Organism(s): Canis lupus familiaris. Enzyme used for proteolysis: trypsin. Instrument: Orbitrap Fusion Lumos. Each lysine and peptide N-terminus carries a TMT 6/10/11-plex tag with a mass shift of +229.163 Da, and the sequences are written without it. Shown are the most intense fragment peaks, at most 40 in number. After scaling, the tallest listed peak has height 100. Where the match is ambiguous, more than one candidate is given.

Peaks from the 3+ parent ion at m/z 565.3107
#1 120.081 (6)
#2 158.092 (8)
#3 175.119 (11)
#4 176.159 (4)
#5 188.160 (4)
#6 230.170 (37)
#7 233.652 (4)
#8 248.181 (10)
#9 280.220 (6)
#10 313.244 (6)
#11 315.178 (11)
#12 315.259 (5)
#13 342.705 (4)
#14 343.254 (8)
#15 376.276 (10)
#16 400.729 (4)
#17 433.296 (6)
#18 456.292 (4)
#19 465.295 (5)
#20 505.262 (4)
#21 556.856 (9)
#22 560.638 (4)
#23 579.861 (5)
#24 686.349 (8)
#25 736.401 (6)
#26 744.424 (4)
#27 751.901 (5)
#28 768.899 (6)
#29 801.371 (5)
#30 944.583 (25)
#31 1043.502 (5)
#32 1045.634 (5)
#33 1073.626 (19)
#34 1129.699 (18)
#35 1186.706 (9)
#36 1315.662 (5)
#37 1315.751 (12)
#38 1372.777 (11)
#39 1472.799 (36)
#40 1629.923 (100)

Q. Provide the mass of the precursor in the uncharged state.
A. 1692.910 Da, where the mass equals 3 times (m/z − 1.00728).

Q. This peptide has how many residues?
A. It has 10 residues.

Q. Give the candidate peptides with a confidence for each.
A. KLEDELEGM(ox)R (prob. 95%)

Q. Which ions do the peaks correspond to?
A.
mz,ion
158.092,y1-NH3+
175.119,y1+
230.170,cleaved tag
315.178,y3-CH4SO+
686.349,y6-CH4SO+
751.901,b9-NH3++
801.371,y7-CH4SO+
944.583,b4+
1043.502,y9-CH4SO+
1045.634,a5+
1073.626,b5+
1186.706,b6+
1315.751,b7+
1372.777,b8+

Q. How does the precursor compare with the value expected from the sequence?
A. theoretical_mz=565.3113; error=-1.1 ppm.